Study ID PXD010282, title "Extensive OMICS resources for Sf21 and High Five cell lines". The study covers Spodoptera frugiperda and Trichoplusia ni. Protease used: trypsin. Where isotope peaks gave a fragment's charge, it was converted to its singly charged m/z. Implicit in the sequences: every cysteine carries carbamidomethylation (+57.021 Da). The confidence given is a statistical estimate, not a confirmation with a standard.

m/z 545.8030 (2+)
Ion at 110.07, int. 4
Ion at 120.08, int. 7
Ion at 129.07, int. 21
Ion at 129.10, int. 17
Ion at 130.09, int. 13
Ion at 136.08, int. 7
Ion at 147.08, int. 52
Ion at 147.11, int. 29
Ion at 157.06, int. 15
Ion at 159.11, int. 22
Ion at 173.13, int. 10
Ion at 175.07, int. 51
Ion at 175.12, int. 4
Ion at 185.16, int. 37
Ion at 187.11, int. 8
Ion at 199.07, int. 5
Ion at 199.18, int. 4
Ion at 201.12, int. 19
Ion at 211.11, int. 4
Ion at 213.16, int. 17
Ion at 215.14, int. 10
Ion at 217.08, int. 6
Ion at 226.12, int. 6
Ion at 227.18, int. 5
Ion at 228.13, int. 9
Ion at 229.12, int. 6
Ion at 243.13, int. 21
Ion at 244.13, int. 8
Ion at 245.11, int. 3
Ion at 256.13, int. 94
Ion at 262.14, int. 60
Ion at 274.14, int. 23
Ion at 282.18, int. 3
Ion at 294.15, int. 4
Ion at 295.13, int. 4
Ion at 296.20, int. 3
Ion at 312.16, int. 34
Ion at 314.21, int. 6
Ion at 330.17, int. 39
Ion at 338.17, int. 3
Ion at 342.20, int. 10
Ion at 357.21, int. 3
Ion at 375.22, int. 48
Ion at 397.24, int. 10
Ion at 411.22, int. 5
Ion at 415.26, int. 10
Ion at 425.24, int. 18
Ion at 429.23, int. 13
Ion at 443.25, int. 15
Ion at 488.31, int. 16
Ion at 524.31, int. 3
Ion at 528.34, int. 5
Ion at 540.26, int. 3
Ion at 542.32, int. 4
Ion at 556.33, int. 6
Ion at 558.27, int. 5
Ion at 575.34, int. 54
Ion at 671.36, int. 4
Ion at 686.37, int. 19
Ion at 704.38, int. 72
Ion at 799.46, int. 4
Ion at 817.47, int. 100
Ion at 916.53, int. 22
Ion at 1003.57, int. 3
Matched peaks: 147.11 [y1]; 262.14 [y2]; 375.22 [y3]; 488.31 [y4]; 575.34 [y5]; 704.38 [y6]; 817.47 [y7]; 916.53 [y8]; 1003.57 [y9]; 175.07 [b2]; 274.14 [b3]; 129.10 [y1-18]; 130.09 [y1-17]; 244.13 [y2-18]; 245.11 [y2-17]; 357.21 [y3-18]; 686.37 [y6-18]; 799.46 [y7-18]; 157.06 [b2-18]; 256.13 [b3-18]; 147.08 [a2]; 159.11 [internal SV-28]; 173.13 [internal SL-28]; 185.16 [internal VL-28]; 187.11 [internal SV]; 199.07 [internal ES-18]; 199.18 [internal LL-28]; 201.12 [internal SL]; 213.16 [internal VL]; 215.14 [internal LE-28]; 217.08 [internal ES]; 227.18 [internal LL]; 229.12 [internal LD]; 243.13 [internal LE]; 296.20 [internal SLL-18]; 312.16 [internal LES-18]; 314.21 [internal SLL]; 330.17 [internal LES]; 342.20 [internal VLE]; 429.23 [internal SVLE]; 443.25 [internal LESL]
Leading candidate: SSVLESLLDK
Estimated confidence: near certain
Chemical formula: C47H83N11O18
Calculated monoisotopic mass: 1089.5918 Da
Mass error: -0.3 ppm
Bond coverage: 9 of 9
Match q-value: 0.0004
Protein's organism: Spodoptera frugiperda
Neutral mass: 1089.591 Da
Order not shown by the fragments: none